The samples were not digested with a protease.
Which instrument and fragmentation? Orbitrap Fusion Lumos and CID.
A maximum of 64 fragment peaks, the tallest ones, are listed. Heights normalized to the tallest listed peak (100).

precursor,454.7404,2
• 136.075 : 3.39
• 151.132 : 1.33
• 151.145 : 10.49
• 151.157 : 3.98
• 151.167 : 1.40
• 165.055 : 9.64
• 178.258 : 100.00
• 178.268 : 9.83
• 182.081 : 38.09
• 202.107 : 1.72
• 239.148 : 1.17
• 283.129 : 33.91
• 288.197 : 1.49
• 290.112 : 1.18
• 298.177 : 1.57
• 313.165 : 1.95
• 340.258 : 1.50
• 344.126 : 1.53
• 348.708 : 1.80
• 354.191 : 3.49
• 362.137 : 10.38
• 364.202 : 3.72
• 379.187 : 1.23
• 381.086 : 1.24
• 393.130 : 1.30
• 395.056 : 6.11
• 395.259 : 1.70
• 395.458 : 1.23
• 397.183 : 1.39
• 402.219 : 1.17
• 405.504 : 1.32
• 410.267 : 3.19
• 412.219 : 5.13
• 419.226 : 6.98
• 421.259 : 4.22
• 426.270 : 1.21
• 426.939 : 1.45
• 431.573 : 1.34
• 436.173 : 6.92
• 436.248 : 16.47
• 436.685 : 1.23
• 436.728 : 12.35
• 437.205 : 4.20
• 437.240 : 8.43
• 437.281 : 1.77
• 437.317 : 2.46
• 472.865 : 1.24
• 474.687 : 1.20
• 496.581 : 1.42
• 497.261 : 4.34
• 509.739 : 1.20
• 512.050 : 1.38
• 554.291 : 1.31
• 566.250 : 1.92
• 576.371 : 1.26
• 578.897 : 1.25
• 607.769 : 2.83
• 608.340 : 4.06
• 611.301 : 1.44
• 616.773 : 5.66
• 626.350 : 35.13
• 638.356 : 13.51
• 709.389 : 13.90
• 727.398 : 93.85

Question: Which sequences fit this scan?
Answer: SPIGGTITY - confident

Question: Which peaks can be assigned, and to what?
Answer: 182.081 is y1 | 283.129 is y2 | 497.261 is y4 | 611.301 is y6 | 298.177 is b3 | 412.219 is b5 | 626.350 is b7 | 727.398 is b8 | 608.340 is b7-H2O | 709.389 is b8-H2O | 136.075 is immonium Y

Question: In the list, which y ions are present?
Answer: y1, y2, y4 and y6.

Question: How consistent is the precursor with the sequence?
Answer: Compared with the calculated m/z (454.7398), the error amounts to +1.3 ppm.